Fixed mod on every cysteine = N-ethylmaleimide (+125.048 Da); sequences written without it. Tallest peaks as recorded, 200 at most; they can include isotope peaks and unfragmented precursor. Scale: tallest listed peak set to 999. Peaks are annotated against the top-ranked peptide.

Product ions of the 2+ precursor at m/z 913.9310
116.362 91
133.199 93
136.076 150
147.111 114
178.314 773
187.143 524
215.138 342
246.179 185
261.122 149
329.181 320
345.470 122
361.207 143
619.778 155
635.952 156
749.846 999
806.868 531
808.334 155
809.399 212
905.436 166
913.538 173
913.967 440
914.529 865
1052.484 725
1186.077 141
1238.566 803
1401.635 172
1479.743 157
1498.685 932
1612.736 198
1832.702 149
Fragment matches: y1 at 147.111 | y2 at 246.179 | y3 at 361.207 | y7 at 809.399 | y9 at 1052.484 | y10 at 1238.566 | y10^2+ at 619.778 | y11 at 1401.635 | y12 at 1498.685 | y12^2+ at 749.846 | y13 at 1612.736 | y13^2+ at 806.868 | b2 at 215.138 | b3 at 329.181 | a2 at 187.143 | precursor-NH3^2+ at 905.436 | int PY at 261.122 | imm Y at 136.076
Candidate: TLNPYWNESFDVDVK
Estimated confidence: 99%
Mods: none
Elemental formula: C84H119N19O27
Calculated mass: 1825.8523 Da
Error: -2.6 ppm
Bonds covered: 9 of 14
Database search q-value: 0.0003

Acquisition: The study covers Yarrowia lipolytica and Rhodotorula toruloides. Conditions of this sample: strain: IFO0880; material: cells; method: label-free data-dependent acquisition, Orbitrap Fusion Lumos. Peptides were produced with trypsin as the protease. Fragmentation type: HCD.